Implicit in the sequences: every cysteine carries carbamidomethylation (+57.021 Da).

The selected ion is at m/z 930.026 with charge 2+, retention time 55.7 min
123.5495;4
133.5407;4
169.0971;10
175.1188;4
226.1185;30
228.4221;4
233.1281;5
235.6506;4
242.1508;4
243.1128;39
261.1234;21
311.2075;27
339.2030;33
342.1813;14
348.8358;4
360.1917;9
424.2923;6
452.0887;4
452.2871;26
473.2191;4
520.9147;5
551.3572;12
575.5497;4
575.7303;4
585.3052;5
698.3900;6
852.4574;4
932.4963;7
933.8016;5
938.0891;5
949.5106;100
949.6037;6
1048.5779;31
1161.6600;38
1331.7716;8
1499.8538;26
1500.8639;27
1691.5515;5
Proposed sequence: (+26.02)-FSVPAGILVPSFGTLTAR
How sure: 85%
Alternative assignments: something unlisted [15%]
Modifications: an acetaldehyde adduct on the N-terminus; Calculated mass: 1858.0353 Da; Intensity explained: 81%; Bond coverage: 9 of 17; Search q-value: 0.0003; Order taken from the database: F1-S2, P4-A5, S11-A17
Peak assignments: 169.0971 int(PA), 175.1188 y1, 226.1185 int(PAG), 233.1281 a2, 242.1508 int(AGI), 243.1128 b2-H2O, 261.1234 b2, 339.2030 int(PAGI), 342.1813 b3-H2O, 360.1917 b3, 452.2871 int(PAGIL), 551.3572 int(PAGILV), 585.3052 b6, 698.3900 b7, 852.4574 y8, 949.5106 y9, 1048.5779 y10, 1161.6600 y11, 1331.7716 y13, 1499.8538 y15, 1500.8639 y15 13C

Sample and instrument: Proteins were subjected to digestion with trypsin. Instrument used: Q Exactive.